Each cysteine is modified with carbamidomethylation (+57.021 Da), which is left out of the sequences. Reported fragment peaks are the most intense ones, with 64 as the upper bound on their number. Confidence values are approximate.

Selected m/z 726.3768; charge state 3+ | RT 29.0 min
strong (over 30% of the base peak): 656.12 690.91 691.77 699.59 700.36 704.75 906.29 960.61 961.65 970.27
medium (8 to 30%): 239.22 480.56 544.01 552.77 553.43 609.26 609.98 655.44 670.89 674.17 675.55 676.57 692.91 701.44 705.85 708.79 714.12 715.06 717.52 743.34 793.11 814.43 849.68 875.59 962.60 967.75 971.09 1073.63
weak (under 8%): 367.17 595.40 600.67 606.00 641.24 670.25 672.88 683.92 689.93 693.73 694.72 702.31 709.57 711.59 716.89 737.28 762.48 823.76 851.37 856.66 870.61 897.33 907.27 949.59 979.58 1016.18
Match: THQIICITHLPQIASMADK [very strong]
Chemical formula: C94H157N27O28S2
Error: -2.2 ppm
Intensity explained: 35%
Precursor neutral mass: 2176.109 Da
Residues whose order the peaks leave open: T1-H2, C6-I7, P11-A14, S15-D18
Explained peaks: 239.22 (b2) | 367.17 (b3) | 544.01 (b9-H2O++) | 552.77 (b9++) | 606.00 (y11++) | 609.26 (b10++) | 656.12 (y12++) | 793.11 (y14++) | 814.43 (b14++) | 849.68 (y15++) | 906.29 (y16++) | 960.61 (y9) | 970.27 (y17++) | 1016.18 (b18++) | 1073.63 (y10)

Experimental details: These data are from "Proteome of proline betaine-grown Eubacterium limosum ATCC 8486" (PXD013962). Species sampled: Eubacterium limosum. Digestion was done with trypsin. Instrument | Orbitrap Fusion. Fragment masses are of low resolution, good to about 0.5 m/z.